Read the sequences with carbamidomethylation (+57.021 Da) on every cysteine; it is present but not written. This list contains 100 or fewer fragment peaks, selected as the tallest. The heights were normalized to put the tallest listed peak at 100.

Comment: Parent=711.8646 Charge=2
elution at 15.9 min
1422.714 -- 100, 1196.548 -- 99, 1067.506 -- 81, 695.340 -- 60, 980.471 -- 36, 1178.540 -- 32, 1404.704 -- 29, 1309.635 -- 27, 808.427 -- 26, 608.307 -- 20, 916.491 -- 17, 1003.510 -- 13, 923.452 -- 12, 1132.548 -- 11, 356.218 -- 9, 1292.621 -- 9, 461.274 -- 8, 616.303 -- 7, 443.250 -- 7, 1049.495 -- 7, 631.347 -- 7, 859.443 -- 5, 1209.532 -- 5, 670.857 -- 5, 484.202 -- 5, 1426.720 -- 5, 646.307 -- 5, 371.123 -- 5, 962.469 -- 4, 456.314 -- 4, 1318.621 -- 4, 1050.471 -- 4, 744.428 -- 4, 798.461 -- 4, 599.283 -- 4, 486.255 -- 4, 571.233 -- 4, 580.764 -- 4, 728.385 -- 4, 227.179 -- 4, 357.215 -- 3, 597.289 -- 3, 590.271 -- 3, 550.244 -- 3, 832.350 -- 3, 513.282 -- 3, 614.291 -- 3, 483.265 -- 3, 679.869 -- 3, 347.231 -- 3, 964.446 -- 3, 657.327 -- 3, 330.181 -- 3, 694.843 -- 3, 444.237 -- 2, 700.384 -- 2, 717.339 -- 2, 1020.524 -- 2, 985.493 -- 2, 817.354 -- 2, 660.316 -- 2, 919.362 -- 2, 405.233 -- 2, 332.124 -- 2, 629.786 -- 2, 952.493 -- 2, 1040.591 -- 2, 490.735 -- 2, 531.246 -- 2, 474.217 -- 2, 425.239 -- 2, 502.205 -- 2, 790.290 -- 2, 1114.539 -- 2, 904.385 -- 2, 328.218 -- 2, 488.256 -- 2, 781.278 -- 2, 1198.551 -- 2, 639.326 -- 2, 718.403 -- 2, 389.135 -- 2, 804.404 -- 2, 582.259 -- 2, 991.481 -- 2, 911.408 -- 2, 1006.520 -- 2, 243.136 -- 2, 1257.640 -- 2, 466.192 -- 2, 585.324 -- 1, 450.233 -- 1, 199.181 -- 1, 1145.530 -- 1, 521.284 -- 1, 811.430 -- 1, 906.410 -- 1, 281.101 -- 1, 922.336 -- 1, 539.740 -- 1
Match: LLESGDLSM(ox)NSIK (0.99)
Modified residues: oxidation on M9
Formula: C59H103N15O23S
Calculated mass: 1421.7072 Da
Mass error: +5.2 ppm
Cleavages seen: 10 of 12
Source protein: AP-3 complex subunit delta-1 (Ap3d1, O54774)
Species: Mus musculus
Order not shown by the fragments: S11-K13
Ions assigned: 347.231 is y3 +SIK, 461.274 is y4 +N, 608.307 is y5 +M(ox), 695.340 is y6 +S, 808.427 is y7 +L, 923.452 is y8 +D, 980.471 is y9 +G, 490.735 is y9²⁺, 1067.506 is y10 +S, 1196.548 is y11 +E, 1309.635 is y12 +L, 227.179 is b2 +LL, 356.218 is b3 +E, 443.250 is b4 +S, 728.385 is b7 +GDL, 631.347 is y6-CH4SO, 744.428 is y7-CH4SO, 1003.510 is y10-CH4SO, 1049.495 is y10-H2O, 1050.471 is y10-NH3, 1132.548 is y11-CH4SO, 1178.540 is y11-H2O, 590.271 is y11-NH3²⁺, 1292.621 is y12-NH3, 646.307 is y12-H2O²⁺, 425.239 is b4-H2O, 597.289 is b6-H2O, 1145.530 is b11-H2O, 199.181 is a2, 328.218 is a3, 700.384 is a7, 1422.714 is precursor, 243.136 is internal-LE

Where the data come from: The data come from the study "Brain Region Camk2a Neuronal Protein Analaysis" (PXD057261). Origin (species): Mus musculus. Sample details: extract: BONCAT-labelled protein enrichment (DBCO beads). Proteolysis was carried out with trypsin. Measured on timsTOF Pro.